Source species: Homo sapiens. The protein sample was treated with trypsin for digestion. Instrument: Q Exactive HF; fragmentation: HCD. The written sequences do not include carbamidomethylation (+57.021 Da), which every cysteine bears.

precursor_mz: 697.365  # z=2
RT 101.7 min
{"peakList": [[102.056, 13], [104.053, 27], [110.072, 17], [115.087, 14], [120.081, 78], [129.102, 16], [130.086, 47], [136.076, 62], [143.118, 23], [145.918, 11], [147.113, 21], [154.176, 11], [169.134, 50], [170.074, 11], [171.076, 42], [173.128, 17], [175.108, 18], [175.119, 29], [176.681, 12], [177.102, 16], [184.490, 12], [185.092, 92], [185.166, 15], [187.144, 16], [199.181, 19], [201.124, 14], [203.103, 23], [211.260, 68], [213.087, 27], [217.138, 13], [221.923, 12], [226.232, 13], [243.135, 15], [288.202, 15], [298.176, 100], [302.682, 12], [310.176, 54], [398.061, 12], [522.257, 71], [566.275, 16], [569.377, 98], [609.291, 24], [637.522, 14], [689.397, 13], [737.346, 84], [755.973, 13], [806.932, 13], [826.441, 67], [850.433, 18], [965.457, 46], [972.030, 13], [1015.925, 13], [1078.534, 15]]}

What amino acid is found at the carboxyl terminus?
The residue is lysine (K).

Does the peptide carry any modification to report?
Nope.

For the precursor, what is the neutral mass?
(m/z − 1.00728) × 2 = 1392.715 Da.

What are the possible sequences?
1. TTLLDLGASPDYK (confidence 99%)

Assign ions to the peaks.
y1 = 147.113; y2 = 310.176; y4 = 522.257; y5 = 609.291; y7 = 737.346; y8 = 850.433; y9 = 965.457; y10 = 1078.534; b2 = 203.103; y1-H2O = 129.102; y1-NH3 = 130.086; b2-H2O = 185.092; b3-H2O = 298.176; a2 = 175.108; int. PD = 213.087; imm. Y = 136.076

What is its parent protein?
SH3 and multiple ankyrin repeat domains protein 3 (SHANK3, Q9BYB0), residues 275 to 287.

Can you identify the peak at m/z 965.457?
For m/z 965.457, the assignment is y9: the last 9 residues (DLGASPDYK), charge 1+.

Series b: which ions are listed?
b2.

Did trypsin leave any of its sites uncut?
Missed sites: 0.